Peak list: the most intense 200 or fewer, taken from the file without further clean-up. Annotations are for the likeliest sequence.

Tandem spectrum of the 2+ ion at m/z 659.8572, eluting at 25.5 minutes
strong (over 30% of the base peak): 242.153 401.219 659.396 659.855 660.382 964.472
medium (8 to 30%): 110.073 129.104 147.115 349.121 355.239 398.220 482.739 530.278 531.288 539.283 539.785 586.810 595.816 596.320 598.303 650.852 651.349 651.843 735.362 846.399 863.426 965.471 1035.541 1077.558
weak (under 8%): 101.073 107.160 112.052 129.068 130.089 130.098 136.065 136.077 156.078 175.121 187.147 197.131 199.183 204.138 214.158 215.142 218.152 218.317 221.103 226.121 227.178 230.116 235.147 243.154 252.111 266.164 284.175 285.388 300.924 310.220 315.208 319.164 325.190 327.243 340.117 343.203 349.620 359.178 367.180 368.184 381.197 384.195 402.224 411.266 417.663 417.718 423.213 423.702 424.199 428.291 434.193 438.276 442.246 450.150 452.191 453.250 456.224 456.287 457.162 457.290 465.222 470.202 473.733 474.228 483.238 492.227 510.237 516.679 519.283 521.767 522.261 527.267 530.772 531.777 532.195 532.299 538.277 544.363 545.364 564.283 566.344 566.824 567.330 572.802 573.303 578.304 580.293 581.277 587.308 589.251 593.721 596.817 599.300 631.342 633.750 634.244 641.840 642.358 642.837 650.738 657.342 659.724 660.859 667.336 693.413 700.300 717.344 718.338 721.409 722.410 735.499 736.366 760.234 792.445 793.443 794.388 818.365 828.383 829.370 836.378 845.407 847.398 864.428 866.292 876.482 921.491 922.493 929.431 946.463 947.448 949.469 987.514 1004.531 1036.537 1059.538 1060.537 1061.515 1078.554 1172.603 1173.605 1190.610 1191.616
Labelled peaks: y1+ +K = 147.115, y2+ +H = 284.175, y3+ +N = 398.220, y4+ +E = 527.267, y5+ +A = 598.303, y6+ +H = 735.362, y6++ = 368.184, y7+ +Q = 863.426, y8+ +T = 964.472, y8++ = 482.739, y9+ +L = 1077.558, y9++ = 539.283, y11++ +AI = 631.342, b2+ +GA = 129.068, b3+ +I = 242.153, b4+ +L = 355.239, b5+ +T = 456.287, b7+ +QH = 721.409, b8+ +A = 792.445, b9+ +E = 921.491, b10+ +N = 1035.541, b11+ +H = 1172.603, y1-H2O+ = 129.104, y1-NH3+ = 130.089, y2-H2O+ = 266.164, y3-NH3+ = 381.197, y4-NH3+ = 510.237, y5-H2O+ = 580.293, y5-NH3+ = 581.277, y6-NH3+ = 718.338, y6-H2O++ = 359.178, y7-H2O+ = 845.407, y7-NH3+ = 846.399, y7-H2O++ = 423.213, y7-NH3++ = 423.702, y8-H2O+ = 946.463, y8-NH3+ = 947.448, y8-H2O++ = 473.733, y8-NH3++ = 474.228, y9-H2O+ = 1059.538, y9-NH3+ = 1060.537, y9-H2O++ = 530.278, y9-NH3++ = 530.772, b5-H2O+ = 438.276, a2+ = 101.073, a3+ = 214.158, a4+ = 327.243, a5+ = 428.291, a7+ = 693.413, parent-H2O++ = 650.852, parent++ = 659.855, internal-LT-CO = 187.147, internal-LT-H2O = 197.131, internal-IL-CO = 199.183, internal-LT = 215.142, internal-IL = 227.178, internal-TQ = 230.116, internal-NH = 252.111, internal-LTQ-H2O = 325.190, internal-LTQ = 343.203, internal-TQH = 367.180, internal-HAEN = 452.191, imm(H) = 110.073, b3+ 13C = 243.154, b5+ 13C = 457.290, y8++ 13C = 483.238, y9++ 13C = 539.785, y5+ 13C = 599.300, parent-H2O++ 13C = 651.349, b7+ 13C = 722.410, y6+ 13C = 736.366, b8+ 13C = 793.443, y7-NH3+ 13C = 847.398, y7+ 13C = 864.428, b9+ 13C = 922.493, y8+ 13C = 965.471, b10+ 13C = 1036.537, y9+ 13C = 1078.554, b11+ 13C = 1173.605
Top candidate: GAILTQHAENHK
Confidence: 99%
PTMs: none; Molecular formula: C56H91N19O18; Calculated monoisotopic mass: 1317.6789 Da; Explained intensity: 59%; Bond coverage: 11 of 11; Protein match: Phosphoglucosamine mutase (glmM, A0AB35FY49); Position in protein: 35-46

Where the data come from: Sample conditions: material: bacterial cells; medium: meat simulation medium; time: exponential growth phase. The peptides result from digestion with trypsin. Spectra from Q Exactive HF-X, fragmentation method HCD.